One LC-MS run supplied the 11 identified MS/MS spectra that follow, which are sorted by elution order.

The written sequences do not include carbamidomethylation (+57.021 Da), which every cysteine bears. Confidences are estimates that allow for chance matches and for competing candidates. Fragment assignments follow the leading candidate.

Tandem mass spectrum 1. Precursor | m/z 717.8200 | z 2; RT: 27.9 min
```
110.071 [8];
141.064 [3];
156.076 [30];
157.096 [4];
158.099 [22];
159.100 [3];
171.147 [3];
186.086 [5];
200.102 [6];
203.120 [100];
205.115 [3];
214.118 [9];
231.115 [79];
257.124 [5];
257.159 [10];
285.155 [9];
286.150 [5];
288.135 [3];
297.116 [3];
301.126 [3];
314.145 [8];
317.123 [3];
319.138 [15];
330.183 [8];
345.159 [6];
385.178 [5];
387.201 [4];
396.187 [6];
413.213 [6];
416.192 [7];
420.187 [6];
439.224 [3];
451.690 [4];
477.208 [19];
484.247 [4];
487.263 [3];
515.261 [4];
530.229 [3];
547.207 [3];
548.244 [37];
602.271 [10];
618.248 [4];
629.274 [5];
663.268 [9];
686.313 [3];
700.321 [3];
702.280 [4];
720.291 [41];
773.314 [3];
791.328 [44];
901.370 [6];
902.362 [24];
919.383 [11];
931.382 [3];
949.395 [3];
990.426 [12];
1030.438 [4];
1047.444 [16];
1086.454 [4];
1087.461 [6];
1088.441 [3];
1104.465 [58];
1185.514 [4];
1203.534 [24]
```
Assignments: 156.076 y1 +H, 319.138 y2 +Y, 420.187 y3 +T, 477.208 y4 +G, 548.244 y5 +A, 663.268 y6 +D, 720.291 y7 +G, 791.328 y8 +A, 919.383 y9 +Q, 990.426 y10 +A, 1047.444 y11 +G, 1104.465 y12 +G, 1203.534 y13 +V, 602.271 y13++, 231.115 b2 +MV, 330.183 b3 +V, 387.201 b4 +G, 515.261 b6 +GA, 301.126 y2-H2O, 530.229 y5-H2O, 702.280 y7-H2O, 773.314 y8-H2O, 901.370 y9-H2O, 902.362 y9-NH3, 1086.454 y12-H2O, 1185.514 y13-H2O, 203.120 a2, 157.096 internal VG, 186.086 internal GGA, 200.102 internal AQ, 214.118 internal VGG, 257.124 internal GAQ, 285.155 internal VGGA, 314.145 internal GGAQ, 110.071 imm. H, 1087.461 y12-H2O isotope
Match: MVVGGAQAGDAGTYH isolated at M+1
Reliability: 90%
Chemical formula: C60H92N18O21S

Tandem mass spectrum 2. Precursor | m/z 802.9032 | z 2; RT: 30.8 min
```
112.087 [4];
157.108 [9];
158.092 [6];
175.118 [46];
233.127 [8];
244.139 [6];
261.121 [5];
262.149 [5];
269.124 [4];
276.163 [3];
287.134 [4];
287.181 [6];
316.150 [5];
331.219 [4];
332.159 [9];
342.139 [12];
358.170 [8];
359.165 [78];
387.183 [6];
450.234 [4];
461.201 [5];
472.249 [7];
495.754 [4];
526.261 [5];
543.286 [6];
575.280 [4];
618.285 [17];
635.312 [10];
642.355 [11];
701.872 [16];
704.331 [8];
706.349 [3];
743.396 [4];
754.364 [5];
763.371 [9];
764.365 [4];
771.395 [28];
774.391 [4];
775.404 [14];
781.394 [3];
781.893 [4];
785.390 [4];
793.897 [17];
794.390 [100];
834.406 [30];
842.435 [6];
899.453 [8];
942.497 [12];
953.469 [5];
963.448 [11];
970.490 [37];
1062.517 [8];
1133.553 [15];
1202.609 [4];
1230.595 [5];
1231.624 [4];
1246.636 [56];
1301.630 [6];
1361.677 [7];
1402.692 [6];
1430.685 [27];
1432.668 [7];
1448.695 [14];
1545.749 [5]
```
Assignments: 175.118 y1 +R, 635.312 y5, 706.349 y6 +A, 763.371 y7 +G, 834.406 y8 +A, 963.448 y9 +E, 1062.517 y10 +V, 1133.553 y11 +A, 1246.636 y12 +L, 1448.695 y14 +SD, 244.139 b2 +RS, 359.165 b3 +D, 472.249 b4 +L, 543.286 b5 +A, 642.355 b6 +V, 771.395 b7 +E, 842.435 b8 +A, 899.453 b9 +G, 450.234 b9++, 970.490 b10 +A, 1230.595 b12 +PY, 1301.630 b13 +A, 1430.685 b14 +E, 157.108 y1-H2O, 158.092 y1-NH3, 287.134 y2-NH3, 358.170 y3-NH3, 618.285 y5-NH3, 342.139 b3-NH3, 526.261 b5-NH3, 754.364 b7-NH3, 953.469 b10-NH3, 942.497 a10, 1202.609 a12, 1402.692 a14, 793.897 parent-H2O++, 794.390 parent-NH3++, 233.127 internal PY-CO, 261.121 internal PY, 316.150 internal SDL, 332.159 internal APY, 387.183 internal SDLA, 461.201 internal PYAE, 112.087 imm. R-NH3
Match: RSDLAVEAGAPYAER
Reliability: 99%
Chemical formula: C68H109N21O24

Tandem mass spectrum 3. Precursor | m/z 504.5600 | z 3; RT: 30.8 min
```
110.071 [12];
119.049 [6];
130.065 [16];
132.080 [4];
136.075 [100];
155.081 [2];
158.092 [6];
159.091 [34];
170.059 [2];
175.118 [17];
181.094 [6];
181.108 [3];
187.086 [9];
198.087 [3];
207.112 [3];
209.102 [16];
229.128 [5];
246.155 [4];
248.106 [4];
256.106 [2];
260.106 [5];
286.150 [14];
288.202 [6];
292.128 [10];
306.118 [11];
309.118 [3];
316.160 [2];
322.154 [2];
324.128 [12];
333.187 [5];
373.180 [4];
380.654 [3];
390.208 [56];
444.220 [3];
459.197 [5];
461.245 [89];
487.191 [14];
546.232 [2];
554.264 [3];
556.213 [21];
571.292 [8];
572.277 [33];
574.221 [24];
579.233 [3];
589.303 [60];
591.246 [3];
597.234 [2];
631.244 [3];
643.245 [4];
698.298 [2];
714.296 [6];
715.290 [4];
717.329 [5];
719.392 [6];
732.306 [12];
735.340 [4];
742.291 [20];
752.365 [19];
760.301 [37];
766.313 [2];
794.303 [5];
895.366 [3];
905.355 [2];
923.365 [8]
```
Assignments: 175.118 y1 +R, 246.155 y2 +A, 333.187 y3 +S, 390.208 y4 +G, 461.245 y5 +A, 589.303 y6 +Q, 752.365 y7 +Y, 209.102 b2 +HA, 324.128 b3 +D, 487.191 b4 +Y, 574.221 b5 +S, 760.301 b6 +W, 380.654 b6++, 923.365 b7 +Y, 158.092 y1-NH3, 229.128 y2-NH3, 316.160 y3-NH3, 373.180 y4-NH3, 444.220 y5-NH3, 571.292 y6-H2O, 572.277 y6-NH3, 286.150 y6-H2O++, 735.340 y7-NH3, 306.118 b3-H2O, 556.213 b5-H2O, 742.291 b6-H2O, 905.355 b7-H2O, 181.108 a2, 459.197 a4, 546.232 a5, 732.306 a6, 895.366 a7, 292.128 internal YQ, 110.071 imm. H, 136.075 imm. Y, 159.091 imm. W
Match: HADYSWYQAGSAR
Reliability: 99%
Chemical formula: C67H90N20O21

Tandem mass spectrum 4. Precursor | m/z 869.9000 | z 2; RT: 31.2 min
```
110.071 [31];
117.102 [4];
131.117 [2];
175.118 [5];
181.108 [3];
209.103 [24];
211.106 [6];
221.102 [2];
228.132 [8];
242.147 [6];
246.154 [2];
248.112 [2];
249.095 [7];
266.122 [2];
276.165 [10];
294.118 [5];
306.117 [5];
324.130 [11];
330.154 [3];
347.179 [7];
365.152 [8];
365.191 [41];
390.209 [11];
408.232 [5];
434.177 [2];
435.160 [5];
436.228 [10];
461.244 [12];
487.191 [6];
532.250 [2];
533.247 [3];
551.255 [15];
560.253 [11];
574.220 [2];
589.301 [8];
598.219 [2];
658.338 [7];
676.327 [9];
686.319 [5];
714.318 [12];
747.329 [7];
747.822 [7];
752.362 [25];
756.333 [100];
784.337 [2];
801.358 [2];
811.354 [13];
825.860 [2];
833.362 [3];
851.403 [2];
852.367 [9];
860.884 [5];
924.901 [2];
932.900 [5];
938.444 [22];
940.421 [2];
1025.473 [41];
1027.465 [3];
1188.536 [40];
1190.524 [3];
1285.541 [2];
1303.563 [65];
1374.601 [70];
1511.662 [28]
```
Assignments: 175.118 y1 +R, 246.154 y2 +A, 390.209 y4 +GS, 461.244 y5 +A, 589.301 y6 +Q, 752.362 y7 +Y, 938.444 y8 +W, 1025.473 y9 +S, 1188.536 y10 +Y, 1303.563 y11 +D, 1374.601 y12 +A, 1511.662 y13 +H, 756.333 y13++, 228.132 b2 +VQ, 365.191 b3 +H, 436.228 b4 +A, 551.255 b5 +D, 714.318 b6 +Y, 801.358 b7 +S, 747.329 b13++, 1285.541 y11-H2O, 747.822 y13-NH3++, 811.354 y14-H2O++, 211.106 b2-NH3, 347.179 b3-H2O, 533.247 b5-H2O, 408.232 a4, 686.319 a6, 860.884 parent-H2O++, 181.108 internal HA-CO, 209.103 internal HA, 266.122 internal QH, 324.130 internal HAD, 487.191 internal HADY, 110.071 imm. H
Match: VQHADYSWYQAGSAR
Reliability: 99%
Chemical formula: C77H107N23O24

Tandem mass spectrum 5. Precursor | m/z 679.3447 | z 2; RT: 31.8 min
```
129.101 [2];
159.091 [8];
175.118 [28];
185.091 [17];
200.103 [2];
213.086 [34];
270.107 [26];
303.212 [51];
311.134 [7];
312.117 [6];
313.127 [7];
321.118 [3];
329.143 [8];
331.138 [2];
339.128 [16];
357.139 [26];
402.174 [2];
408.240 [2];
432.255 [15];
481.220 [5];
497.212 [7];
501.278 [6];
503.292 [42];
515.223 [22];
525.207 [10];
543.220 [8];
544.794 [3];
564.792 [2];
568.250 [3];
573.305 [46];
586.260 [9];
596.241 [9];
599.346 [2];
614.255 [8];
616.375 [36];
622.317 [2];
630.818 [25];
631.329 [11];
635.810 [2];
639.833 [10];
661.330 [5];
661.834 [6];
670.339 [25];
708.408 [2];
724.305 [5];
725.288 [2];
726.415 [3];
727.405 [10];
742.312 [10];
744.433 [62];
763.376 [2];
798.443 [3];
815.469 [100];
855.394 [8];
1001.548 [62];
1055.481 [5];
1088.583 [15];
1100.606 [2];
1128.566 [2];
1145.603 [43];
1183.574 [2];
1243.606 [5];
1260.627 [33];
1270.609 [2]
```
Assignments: 175.118 y1 +R, 303.212 y2 +K, 432.255 y3 +E, 503.292 y4 +A, 616.375 y5 +I, 744.433 y6 +Q, 815.469 y7 +A, 408.240 y7++, 1001.548 y8 +W, 501.278 y8++, 1088.583 y9 +S, 544.794 y9++, 1145.603 y10 +G, 573.305 y10++, 1260.627 y11 +D, 630.818 y11++, 213.086 b2 +PD, 270.107 b3 +G, 357.139 b4 +S, 543.220 b5 +W, 614.255 b6 +A, 742.312 b7 +Q, 855.394 b8 +I, 1055.481 b10 +AE, 1183.574 b11 +K, 599.346 y5-NH3, 727.405 y6-NH3, 798.443 y7-NH3, 1128.566 y10-NH3, 564.792 y10-NH3++, 1243.606 y11-NH3, 339.128 b4-H2O, 525.207 b5-H2O, 596.241 b6-H2O, 724.305 b7-H2O, 725.288 b7-NH3, 185.091 a2, 329.143 a4, 515.223 a5, 586.260 a6, 670.339 parent-H2O++, 200.103 internal AQ, 313.127 internal GSW-H2O, 331.138 internal GSW, 402.174 internal GSWA, 159.091 imm. W
Match: PDGSWAQIAEKR
Reliability: 99%
Chemical formula: C59H92N18O19

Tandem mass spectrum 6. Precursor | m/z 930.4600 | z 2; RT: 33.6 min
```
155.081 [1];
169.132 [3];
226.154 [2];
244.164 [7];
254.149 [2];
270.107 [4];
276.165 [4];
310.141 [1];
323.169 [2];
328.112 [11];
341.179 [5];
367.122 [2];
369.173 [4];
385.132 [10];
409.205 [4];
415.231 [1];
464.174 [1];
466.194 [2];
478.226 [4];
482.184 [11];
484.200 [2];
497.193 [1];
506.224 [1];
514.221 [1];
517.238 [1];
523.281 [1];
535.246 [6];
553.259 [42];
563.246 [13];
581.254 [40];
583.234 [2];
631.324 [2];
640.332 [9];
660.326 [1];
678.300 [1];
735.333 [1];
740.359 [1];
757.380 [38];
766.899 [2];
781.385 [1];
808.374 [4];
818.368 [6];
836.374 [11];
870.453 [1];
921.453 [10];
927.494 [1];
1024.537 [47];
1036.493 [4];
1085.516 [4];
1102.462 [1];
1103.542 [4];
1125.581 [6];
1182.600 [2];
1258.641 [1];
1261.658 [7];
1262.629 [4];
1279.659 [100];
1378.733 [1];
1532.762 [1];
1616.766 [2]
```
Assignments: 244.164 y2 +PK, 415.231 y4 +GN, 660.326 y7 +GST, 757.380 y8 +P, 870.453 y9 +L, 927.494 y10 +G, 1024.537 y11 +P, 1125.581 y12 +T, 1182.600 y13 +G, 1279.659 y14 +P, 640.332 y14++, 1378.733 y15 +V, 766.899 y17++ +GP, 328.112 b3 +PDD, 385.132 b4 +G, 482.184 b5 +P, 581.254 b6 +V, 678.300 b7 +P, 735.333 b8 +G, 836.374 b9 +T, 1103.542 b12 +PGL, 1616.766 b18, 226.154 y2-H2O, 341.179 y3-NH3, 740.359 y8-NH3, 1261.658 y14-H2O, 1262.629 y14-NH3, 631.324 y14-H2O++, 367.122 b4-H2O, 464.174 b5-H2O, 563.246 b6-H2O, 818.368 b9-H2O, 1085.516 b12-H2O, 553.259 a6, 808.374 a9, 921.453 parent-H2O++, 155.081 internal GP, 254.149 internal GPV, 270.107 internal DGP, 369.173 internal DGPV, 514.221 internal PGSTGN, 523.281 internal PGTPGL
Match: PDDGPVPGTPGLPGSTGNPK
Reliability: 99%
Chemical formula: C80H126N22O29

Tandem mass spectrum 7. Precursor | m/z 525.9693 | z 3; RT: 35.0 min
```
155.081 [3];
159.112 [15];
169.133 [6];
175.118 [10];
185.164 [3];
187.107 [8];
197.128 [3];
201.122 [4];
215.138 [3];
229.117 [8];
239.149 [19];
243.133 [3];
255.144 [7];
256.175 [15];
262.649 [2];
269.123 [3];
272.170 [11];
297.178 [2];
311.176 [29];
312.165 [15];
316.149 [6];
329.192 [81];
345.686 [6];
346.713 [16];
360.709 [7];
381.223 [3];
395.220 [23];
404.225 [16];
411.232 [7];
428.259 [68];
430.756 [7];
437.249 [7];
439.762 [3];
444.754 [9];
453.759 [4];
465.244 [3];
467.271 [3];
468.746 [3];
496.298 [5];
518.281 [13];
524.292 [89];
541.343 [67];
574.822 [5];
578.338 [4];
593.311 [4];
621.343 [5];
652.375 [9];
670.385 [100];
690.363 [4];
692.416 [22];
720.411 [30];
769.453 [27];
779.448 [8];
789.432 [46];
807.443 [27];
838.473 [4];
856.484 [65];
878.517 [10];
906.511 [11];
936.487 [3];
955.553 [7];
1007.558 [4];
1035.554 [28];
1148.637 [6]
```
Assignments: 175.118 y1 +R, 272.170 y2 +P, 329.192 y3 +G, 428.259 y4 +V, 541.343 y5 +L, 670.385 y6 +E, 769.453 y7 +V, 856.484 y8 +S, 955.553 y9 +V, 256.175 b2 +VR, 467.271 b5 +PGG, 524.292 b6 +G, 262.649 b6++, 621.343 b7 +P, 311.176 b7++, 720.411 b8 +V, 360.709 b8++, 807.443 b9 +S, 404.225 b9++, 906.511 b10 +V, 453.759 b10++, 1035.554 b11 +E, 518.281 b11++, 1148.637 b12 +L, 574.822 b12++, 255.144 y2-NH3, 312.165 y3-NH3, 411.232 y4-NH3, 652.375 y6-H2O, 838.473 y8-H2O, 239.149 b2-NH3, 789.432 b9-H2O, 395.220 b9-H2O++, 444.754 b10-H2O++, 496.298 a6, 692.416 a8, 779.448 a9, 878.517 a10, 1007.558 a11, 155.081 internal PG, 159.112 internal VS-CO, 169.133 internal PV-CO, 187.107 internal VS, 197.128 internal PV, 201.122 internal VE-CO, 215.138 internal EL-CO, 229.117 internal VE, 243.133 internal EL, 269.123 internal PGGG, 316.149 internal SVE, 465.244 internal PGGGPV
Match: VRPGGGPVSVELVGPR
Reliability: 99%
Chemical formula: C69H118N22O20

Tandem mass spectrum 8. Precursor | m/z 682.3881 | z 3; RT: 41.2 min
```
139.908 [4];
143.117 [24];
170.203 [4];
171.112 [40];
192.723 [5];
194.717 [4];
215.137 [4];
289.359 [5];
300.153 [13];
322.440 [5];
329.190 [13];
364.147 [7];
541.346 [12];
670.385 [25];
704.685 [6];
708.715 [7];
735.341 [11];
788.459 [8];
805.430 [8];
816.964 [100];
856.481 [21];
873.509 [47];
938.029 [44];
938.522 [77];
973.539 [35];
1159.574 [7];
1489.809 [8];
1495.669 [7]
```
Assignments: 329.190 y3 +GPR, 541.346 y5 +LV, 670.385 y6 +E, 856.481 y8 +SV, 788.459 y16++, 816.964 y17++ +G, 873.509 y18++ +L, 938.029 y19++ +E, 973.539 y20++ +A, 171.112 b2 +VA, 300.153 b3 +E, 938.522 y9-NH3, 143.117 a2
Match: VAELGVRPGGGPVSVELVGPR
Reliability: 90%
Chemical formula: C90H153N27O27

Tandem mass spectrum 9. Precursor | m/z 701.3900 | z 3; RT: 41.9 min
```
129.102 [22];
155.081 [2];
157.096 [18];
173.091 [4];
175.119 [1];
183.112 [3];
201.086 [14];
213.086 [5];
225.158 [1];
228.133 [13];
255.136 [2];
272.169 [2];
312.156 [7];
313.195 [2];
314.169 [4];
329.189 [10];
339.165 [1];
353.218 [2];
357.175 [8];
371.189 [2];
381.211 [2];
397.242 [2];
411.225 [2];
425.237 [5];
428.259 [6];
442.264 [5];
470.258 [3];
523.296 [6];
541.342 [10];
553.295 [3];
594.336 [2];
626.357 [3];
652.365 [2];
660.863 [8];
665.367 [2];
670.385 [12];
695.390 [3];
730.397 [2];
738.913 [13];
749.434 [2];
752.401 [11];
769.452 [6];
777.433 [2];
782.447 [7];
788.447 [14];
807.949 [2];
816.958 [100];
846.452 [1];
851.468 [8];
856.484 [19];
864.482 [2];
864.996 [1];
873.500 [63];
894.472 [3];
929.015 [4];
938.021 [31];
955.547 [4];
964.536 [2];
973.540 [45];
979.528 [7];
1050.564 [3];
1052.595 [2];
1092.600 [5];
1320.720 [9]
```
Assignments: 175.119 y1 +R, 272.169 y2 +P, 329.189 y3 +G, 428.259 y4 +V, 541.342 y5 +L, 670.385 y6 +E, 769.452 y7 +V, 856.484 y8 +S, 955.547 y9 +V, 1052.595 y10 +P, 1320.720 y14, 660.863 y14++, 738.913 y15++ +R, 788.447 y16++ +V, 816.958 y17++ +G, 873.500 y18++ +L, 938.021 y19++ +E, 973.540 y20++ +A, 157.096 b2 +GV, 228.133 b3 +A, 357.175 b4 +E, 470.258 b5 +L, 782.447 b8 +GVR, 1050.564 b12, 964.536 b21++, 1092.600 y11-NH3, 730.397 y15-NH3++, 807.949 y17-H2O++, 929.015 y19-H2O++, 339.165 b4-H2O, 129.102 a2, 442.264 a5, 695.390 parent-H2O+++, 155.081 internal PG, 173.091 internal AE-CO, 201.086 internal AE, 313.195 internal GVR, 314.169 internal AEL, 371.189 internal AELG
Match: GVAELGVRPGGGPVSVELVGPR
Reliability: 99%
Chemical formula: C92H156N28O28
Probably co-isolated: PDVLQVSAAPPGPR/2 at m/z 702.38, with 213.086 b2, 312.156 b3, 425.237 b4, 523.296 y5, 553.295 b5, 594.336 y6, 652.365 b6, 665.367 y7, 752.401 y8, 851.468 y9, 979.528 y10

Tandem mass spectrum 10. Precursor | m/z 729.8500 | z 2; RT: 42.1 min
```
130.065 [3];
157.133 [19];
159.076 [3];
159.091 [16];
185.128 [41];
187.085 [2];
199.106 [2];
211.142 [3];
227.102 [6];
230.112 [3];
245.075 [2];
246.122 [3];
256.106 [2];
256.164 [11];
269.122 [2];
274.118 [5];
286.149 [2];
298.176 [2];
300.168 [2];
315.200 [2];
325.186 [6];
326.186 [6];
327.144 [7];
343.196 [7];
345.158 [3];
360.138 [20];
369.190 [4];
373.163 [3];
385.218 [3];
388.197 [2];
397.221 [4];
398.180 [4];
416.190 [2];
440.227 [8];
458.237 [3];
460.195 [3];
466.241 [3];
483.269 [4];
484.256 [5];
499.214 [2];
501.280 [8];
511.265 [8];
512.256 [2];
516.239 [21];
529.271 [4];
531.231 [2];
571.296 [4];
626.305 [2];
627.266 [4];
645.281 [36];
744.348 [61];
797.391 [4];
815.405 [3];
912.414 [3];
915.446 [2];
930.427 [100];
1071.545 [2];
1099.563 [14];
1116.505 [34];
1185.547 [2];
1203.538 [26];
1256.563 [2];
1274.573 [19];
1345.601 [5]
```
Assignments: 360.138 y3 +PED, 516.239 y4 +R, 645.281 y5 +E, 744.348 y6 +V, 930.427 y7 +W, 1116.505 y8 +W, 1203.538 y9 +S, 1274.573 y10 +A, 1345.601 y11 +A, 185.128 b2 +LA, 256.164 b3 +A, 343.196 b4 +S, 529.271 b5 +W, 1099.563 b9, 245.075 y2-H2O, 499.214 y4-NH3, 627.266 y5-H2O, 912.414 y7-H2O, 1256.563 y10-H2O, 325.186 b4-H2O, 511.265 b5-H2O, 157.133 a2, 315.200 a4, 501.280 a5, 159.076 internal AS, 199.106 internal PE-CO, 227.102 internal PE, 230.112 internal AAS, 246.122 internal SW-CO, 256.106 internal SW-H2O, 274.118 internal SW, 286.149 internal ER, 373.163 internal WW, 385.218 internal VER, 416.190 internal AASW, 460.195 internal SWW, 531.231 internal ASWW, 571.296 internal WVER, 159.091 imm. W
Match: LAASWWVERPED
Reliability: 99%
Chemical formula: C67H95N17O20

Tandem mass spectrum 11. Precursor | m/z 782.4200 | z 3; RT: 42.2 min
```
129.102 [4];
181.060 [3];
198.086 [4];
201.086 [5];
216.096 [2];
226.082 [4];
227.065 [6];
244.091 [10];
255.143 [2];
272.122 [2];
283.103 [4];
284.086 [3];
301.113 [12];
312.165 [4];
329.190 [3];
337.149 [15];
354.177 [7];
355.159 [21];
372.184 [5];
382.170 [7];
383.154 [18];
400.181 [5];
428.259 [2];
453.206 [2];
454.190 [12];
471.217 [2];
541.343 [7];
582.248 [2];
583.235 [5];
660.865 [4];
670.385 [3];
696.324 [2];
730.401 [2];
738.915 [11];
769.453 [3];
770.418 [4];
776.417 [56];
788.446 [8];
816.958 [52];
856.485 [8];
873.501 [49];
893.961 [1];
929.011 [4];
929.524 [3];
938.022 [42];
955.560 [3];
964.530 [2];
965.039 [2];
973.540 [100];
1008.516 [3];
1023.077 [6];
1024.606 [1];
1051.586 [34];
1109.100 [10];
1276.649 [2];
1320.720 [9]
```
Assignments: 329.190 y3 +GPR, 428.259 y4 +V, 541.343 y5 +L, 670.385 y6 +E, 769.453 y7 +V, 856.485 y8 +S, 955.560 y9 +V, 1320.720 y14, 660.865 y14++, 738.915 y15++ +R, 788.446 y16++ +V, 816.958 y17++ +G, 873.501 y18++ +L, 938.022 y19++ +E, 973.540 y20++ +A, 1023.077 y21++ +V, 1051.586 y22++ +G, 1109.100 y23++ +D, 244.091 b2 +QD, 301.113 b3 +G, 400.181 b4 +V, 471.217 b5 +A, 255.143 y2-NH3, 312.165 y3-NH3, 730.401 y15-NH3++, 929.011 y19-H2O++, 964.530 y20-H2O++, 226.082 b2-H2O, 227.065 b2-NH3, 283.103 b3-H2O, 284.086 b3-NH3, 382.170 b4-H2O, 383.154 b4-NH3, 453.206 b5-H2O, 454.190 b5-NH3, 582.248 b6-H2O, 583.235 b6-NH3, 893.961 b19-H2O++, 216.096 a2, 372.184 a4, 776.417 parent-H2O+++, 201.086 internal AE, 272.122 internal DGV, 965.039 y20-H2O++ isotope
Match: QDGVAELGVRPGGGPVSVELVGPR
Reliability: 99%
Chemical formula: C101H169N31O33

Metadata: Taxon: Homo sapiens. Fragmentation by HCD.